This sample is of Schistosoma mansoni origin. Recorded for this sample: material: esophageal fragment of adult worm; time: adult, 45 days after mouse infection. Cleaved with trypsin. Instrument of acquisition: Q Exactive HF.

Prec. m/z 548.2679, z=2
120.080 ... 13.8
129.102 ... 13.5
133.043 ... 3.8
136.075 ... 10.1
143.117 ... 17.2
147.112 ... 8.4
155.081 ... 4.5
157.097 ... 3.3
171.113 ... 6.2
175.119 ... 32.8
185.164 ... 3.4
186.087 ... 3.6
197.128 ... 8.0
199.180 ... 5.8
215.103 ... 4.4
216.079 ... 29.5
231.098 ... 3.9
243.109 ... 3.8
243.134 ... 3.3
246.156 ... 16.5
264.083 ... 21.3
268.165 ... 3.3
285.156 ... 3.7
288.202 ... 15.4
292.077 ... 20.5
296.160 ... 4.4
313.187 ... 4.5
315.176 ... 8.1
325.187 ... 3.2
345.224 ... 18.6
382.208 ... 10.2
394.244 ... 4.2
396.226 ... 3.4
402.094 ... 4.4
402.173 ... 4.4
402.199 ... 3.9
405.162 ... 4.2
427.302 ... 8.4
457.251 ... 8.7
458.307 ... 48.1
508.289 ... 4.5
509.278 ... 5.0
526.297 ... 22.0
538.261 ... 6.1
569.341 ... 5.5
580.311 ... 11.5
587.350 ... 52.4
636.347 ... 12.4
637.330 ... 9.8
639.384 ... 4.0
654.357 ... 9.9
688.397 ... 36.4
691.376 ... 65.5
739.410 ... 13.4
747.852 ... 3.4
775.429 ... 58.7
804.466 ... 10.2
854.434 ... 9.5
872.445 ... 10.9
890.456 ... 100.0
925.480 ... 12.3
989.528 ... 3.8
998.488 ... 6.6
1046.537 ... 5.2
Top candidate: C(+57.02)MLPGLNYK (0.90)
Formula: C48H78N12O13S2
Backbone bonds with an ion: 3 of 8
Measured neutral mass: 1094.521 Da
Residues the ladder does not order: C1-M2, P4-Y8
Peak assignments:
mz,ion
147.112,y(1)+
691.376,y(6)+
804.466,y(7)+
292.077,b(2)+
405.162,b(3)+
129.102,y(1)-H2O+
133.043,a(1)+
264.083,a(2)+
136.075,immonium Y
Apparently also in the isolation window: QLAVNAGVDSTELVAR (3+), giving y(1)+ 175.119, y(2)+ 246.156, b(3)+ 313.187, y(3)+ 345.224, y(4)+ 458.307, b(5)+ 526.297, y(5)+ 587.350, b(7)+ 654.357, y(6)+ 688.397, y(7)+ 775.429, y(8)+ 890.456, y(9)+ 989.528